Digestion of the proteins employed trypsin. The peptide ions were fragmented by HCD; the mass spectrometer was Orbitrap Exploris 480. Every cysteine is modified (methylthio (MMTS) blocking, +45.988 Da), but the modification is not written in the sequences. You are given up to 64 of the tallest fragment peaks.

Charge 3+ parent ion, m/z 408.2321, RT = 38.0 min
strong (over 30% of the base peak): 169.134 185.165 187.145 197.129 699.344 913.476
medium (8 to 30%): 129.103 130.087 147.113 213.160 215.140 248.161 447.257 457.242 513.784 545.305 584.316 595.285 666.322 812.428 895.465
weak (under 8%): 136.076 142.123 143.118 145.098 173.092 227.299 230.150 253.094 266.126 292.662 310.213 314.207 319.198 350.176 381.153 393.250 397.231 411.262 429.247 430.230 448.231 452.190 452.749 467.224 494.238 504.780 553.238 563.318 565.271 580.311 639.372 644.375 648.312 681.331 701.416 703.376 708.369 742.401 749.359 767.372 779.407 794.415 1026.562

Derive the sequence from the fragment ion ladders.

The 3+ precursor ion, m/z 408.2321, has neutral mass 1221.674 Da.

y ions in order from the C-terminus, measured from water plus a proton (19.018):
y1 147.113: +128.095 = K
y2 248.161: +101.048 = T
y3 319.198: +71.037 = A
y4 447.257: +128.059 = Q
y5 584.316: +137.059 = H
y6 699.344: +115.028 = D
y7 812.428: +113.084 = L/I
y8 913.476: +101.048 = T
y9 1026.562: +113.086 = L/I
End of the y ladder to MH+: 196.12 = possibly P + V

The b ladder begins at 1.007 (a proton) and is read from the N-terminus:
b2 197.129: +196.122 = possibly P + V
b3 310.213: +113.084 = L/I
b4 411.262: +101.049 = T
b6 639.372: +228.110 = possibly D + L/I, or E + V, or M + P

That gives <gap 196.122>LTLDHQATK; these steps do not settle the rest. L = Leu or Ile.

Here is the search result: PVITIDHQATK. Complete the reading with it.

The gap of 196.122 is PV, calculated 196.121.
Calculated mass 1221.672 Da; observed 1221.674 Da.

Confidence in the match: 99%
Interpreted peaks: 129.103 y1-H2O, 130.087 y1-NH3, 145.098 int(AT-CO), 147.113 y1, 169.134 a2, 173.092 int(AT), 185.165 int(VI-CO), 187.145 int(IT-CO), 197.129 b2, 213.160 int(VI), 215.140 int(IT), 230.150 y2-H2O, 248.161 y2, 253.094 int(DH), 266.126 int(HQ), 292.662 y5 2+, 310.213 b3, 314.207 int(VIT), 319.198 y3, 350.176 y6 2+, 381.153 int(DHQ), 393.250 b4-H2O, 411.262 b4, 429.247 y4-H2O, 430.230 y4-NH3, 447.257 y4, 448.231 y8-H2O 2+, 452.190 int(DHQA), 452.749 b8 2+, 457.242 y8 2+, 467.224 int(TIDH), 494.238 int(IDHQ), 504.780 y9-H2O 2+, 513.784 y9 2+, 563.318 y10 2+, 584.316 y5, 639.372 b6, 681.331 y6-H2O, 699.344 y6, 794.415 y7-H2O, 812.428 y7, 895.465 y8-H2O, 913.476 y8, 1026.562 y9